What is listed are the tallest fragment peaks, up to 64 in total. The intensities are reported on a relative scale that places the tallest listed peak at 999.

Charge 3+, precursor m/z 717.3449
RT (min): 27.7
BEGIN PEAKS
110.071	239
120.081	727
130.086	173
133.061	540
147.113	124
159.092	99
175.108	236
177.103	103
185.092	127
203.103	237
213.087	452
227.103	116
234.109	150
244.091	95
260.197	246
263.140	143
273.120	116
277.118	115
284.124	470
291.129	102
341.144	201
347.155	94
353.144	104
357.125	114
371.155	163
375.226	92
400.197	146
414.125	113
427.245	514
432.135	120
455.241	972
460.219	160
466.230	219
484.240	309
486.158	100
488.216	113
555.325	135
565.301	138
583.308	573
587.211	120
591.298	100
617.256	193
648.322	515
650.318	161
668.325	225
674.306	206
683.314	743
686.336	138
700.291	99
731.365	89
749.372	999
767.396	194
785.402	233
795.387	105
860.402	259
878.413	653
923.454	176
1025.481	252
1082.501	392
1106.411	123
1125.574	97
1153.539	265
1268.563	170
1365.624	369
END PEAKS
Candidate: TTPEGSIVPDAGFETGTDDLK (confident)
Modified residues: none; Calculated mass: 2149.0063 Da; Precursor error: +3.1 ppm; Backbone bonds with an ion: 14 of 20; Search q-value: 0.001; Source protein: Dissimilatory adenylylsulfate reductase beta subunit (SAMN02745218_02690, A0A1M5D1G5); Position in protein: 106-126; Measured neutral mass: 2149.013 Da; Residues the ladder does not order: P3-I7, T17-D18
Fragment assignments:
Imm-F: 120.081
y1-NH3+: 130.086
y1+: 147.113
a2+: 175.108
b2-H2O+: 185.092
b2+: 203.103
internal-PD: 213.087
internal-PE: 227.103
internal-DAG: 244.091
y2+: 260.197
internal-FE: 277.118
internal-PEG: 284.124
internal-PDAG: 341.144
internal-PEGS: 371.155
y3+: 375.226
internal-PEGSI: 484.240
internal-PDAGF: 488.216
internal-PEGSIV: 583.308
y5+: 591.298
internal-PDAGFE: 617.256
y6+: 648.322
b7-H2O+: 668.325
y13-H2O++: 674.306
y13++: 683.314
b7+: 686.336
y7-H2O+: 731.365
y7+: 749.372
b8-H2O+: 767.396
b8+: 785.402
y8-H2O+: 860.402
y8+: 878.413
y9+: 1025.481
y10+: 1082.501
y11+: 1153.539
y12+: 1268.563
y13+: 1365.624

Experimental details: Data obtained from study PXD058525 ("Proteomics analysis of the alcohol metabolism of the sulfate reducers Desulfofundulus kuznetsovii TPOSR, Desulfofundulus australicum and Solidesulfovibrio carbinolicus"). Experimental condition: organism: Desulfofundulus kuznetsovii; strain: TPOSR; material: cells; genotype: wild type; treatment: electron donor: butanol; dose: 5 mM; medium: sulfate basal medium with cobalt and vitamin B12; time: mid-exponential phase; setting: 55 °C. Enzyme used for proteolysis: trypsin. MS/MS on Orbitrap Exploris 480, fragmentation by HCD.